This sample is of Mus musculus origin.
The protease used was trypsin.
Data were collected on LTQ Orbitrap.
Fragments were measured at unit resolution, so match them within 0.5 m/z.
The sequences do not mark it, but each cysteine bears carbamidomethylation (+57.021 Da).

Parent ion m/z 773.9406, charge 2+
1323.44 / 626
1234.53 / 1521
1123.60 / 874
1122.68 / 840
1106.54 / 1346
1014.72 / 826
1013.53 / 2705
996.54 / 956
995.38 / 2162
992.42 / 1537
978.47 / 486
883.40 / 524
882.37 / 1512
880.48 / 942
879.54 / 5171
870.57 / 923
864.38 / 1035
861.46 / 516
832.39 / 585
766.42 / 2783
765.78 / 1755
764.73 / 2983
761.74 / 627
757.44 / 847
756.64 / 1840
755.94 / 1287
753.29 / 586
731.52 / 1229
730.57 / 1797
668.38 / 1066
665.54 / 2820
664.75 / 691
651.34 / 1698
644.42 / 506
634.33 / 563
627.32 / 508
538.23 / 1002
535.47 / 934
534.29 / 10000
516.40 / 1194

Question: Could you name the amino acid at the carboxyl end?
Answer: Lysine (K)

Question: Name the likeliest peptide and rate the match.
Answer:
1) AIGAQNLLTMPGGVAK(+6): firm

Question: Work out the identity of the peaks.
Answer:
y6 534.29
y9 879.54
parent-H2O²⁺ 764.73
y7 665.54
y8 766.42
b10 1013.53
b10-H2O 995.38
b7-NH3 651.34
y10 992.42
y12 1234.53
b9 882.37
y11 1106.54
y6-H2O 516.40
b7 668.38
b9-H2O 864.38
b6-NH3 538.23
y9+i 880.48
y6+i 535.47
b10+i 1014.72
b14 1323.44
a8 753.29
b9+i 883.40
y9-H2O 861.46
y13-H2O²⁺ 644.42